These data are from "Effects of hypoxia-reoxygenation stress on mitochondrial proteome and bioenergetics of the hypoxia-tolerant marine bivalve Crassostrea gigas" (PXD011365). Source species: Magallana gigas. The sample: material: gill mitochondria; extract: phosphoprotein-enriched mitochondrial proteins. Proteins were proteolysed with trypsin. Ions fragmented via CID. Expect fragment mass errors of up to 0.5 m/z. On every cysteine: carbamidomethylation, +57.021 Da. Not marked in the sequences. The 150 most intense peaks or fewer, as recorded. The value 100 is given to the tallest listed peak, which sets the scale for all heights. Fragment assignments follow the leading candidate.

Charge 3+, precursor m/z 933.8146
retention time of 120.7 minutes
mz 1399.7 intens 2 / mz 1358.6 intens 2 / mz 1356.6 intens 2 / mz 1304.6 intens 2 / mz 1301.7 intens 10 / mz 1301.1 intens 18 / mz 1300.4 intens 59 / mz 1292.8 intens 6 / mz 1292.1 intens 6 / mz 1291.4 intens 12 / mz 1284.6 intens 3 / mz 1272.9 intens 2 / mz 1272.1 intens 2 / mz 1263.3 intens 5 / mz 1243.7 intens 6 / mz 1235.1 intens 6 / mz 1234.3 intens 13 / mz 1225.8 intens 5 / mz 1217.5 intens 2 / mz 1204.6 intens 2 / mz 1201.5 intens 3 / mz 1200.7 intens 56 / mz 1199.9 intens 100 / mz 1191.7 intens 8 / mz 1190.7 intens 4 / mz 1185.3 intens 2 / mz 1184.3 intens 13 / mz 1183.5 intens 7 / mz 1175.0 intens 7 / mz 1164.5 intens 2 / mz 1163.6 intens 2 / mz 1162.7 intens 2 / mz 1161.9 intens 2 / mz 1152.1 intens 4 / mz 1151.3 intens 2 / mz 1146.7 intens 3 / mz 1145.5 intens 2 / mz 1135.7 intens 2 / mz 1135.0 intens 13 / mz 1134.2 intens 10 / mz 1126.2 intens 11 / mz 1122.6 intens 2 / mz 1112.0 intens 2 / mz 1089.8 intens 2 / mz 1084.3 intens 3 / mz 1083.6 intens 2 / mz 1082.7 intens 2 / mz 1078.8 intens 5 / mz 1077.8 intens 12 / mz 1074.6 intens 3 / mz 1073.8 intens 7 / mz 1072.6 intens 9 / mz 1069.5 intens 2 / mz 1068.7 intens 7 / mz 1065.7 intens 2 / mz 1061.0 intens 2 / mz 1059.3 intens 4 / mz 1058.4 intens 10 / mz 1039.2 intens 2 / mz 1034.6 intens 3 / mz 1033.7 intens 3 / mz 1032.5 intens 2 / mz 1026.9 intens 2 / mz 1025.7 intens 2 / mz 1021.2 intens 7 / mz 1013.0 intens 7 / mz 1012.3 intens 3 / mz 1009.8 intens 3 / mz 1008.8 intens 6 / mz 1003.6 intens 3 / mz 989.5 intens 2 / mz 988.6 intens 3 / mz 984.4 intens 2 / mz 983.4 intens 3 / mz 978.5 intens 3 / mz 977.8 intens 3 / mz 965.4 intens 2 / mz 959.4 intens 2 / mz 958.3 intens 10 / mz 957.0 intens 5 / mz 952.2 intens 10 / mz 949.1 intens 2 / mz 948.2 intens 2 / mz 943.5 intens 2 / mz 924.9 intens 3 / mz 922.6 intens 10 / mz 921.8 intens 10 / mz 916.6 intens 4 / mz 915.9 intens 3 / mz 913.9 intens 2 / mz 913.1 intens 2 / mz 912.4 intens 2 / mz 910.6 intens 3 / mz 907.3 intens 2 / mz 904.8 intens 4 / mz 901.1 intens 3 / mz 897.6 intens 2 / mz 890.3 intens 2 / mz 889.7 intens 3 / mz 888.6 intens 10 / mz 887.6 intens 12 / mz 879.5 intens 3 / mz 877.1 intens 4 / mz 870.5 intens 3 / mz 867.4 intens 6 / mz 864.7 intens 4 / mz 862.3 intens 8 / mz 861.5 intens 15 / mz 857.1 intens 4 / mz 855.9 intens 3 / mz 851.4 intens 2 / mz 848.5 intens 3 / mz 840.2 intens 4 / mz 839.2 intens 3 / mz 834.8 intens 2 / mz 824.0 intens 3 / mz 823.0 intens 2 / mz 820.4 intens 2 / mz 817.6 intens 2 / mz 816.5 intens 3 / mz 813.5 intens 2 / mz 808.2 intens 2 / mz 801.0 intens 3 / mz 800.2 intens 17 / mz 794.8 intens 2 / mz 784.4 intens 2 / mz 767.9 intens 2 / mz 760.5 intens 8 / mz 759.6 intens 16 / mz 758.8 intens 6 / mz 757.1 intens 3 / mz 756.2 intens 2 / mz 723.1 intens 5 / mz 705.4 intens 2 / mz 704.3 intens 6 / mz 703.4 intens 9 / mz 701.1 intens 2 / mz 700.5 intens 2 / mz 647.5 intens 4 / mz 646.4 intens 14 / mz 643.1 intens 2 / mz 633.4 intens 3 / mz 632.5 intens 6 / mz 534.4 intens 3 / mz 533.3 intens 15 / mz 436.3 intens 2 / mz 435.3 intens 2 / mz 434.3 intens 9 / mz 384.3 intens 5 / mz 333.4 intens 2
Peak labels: {"434.3": "y4+", "435.3": "y4+ 13C", "533.3": "y5+", "534.4": "y5+ 13C", "646.4": "y6+", "647.5": "y6+ 13C", "759.6": "y7+", "760.5": "y7+ 13C", "784.4": "b9+", "800.2": "b16++ or y22+++", "887.6": "y8+", "921.8": "b18++", "952.2": "y17++", "1058.4": "y19++", "1072.6": "y10+", "1073.8": "y10+ 13C", "1077.8": "b21++", "1134.2": "b22++", "1199.9": "y22++", "1234.3": "b24++ or y23-H2O++", "1284.6": "b13+", "1291.4": "y25-H2O++", "1300.4": "y25++"}
ID: SIGGSPGEVICQVAKDENAQLIVTGTR
P(correct): 99%
PTMs: only the fixed ones
Formula: C117H199N35O42S
Calculated monoisotopic mass: 2798.4233 Da
Matched intensity: 39%
Bond coverage: 13 of 26
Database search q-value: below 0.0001
Neutral mass: 2798.422 Da
Order not shown by the fragments: S1-I2, G3-S5, P6-E8, C11-V13, A14-E17, T24-R27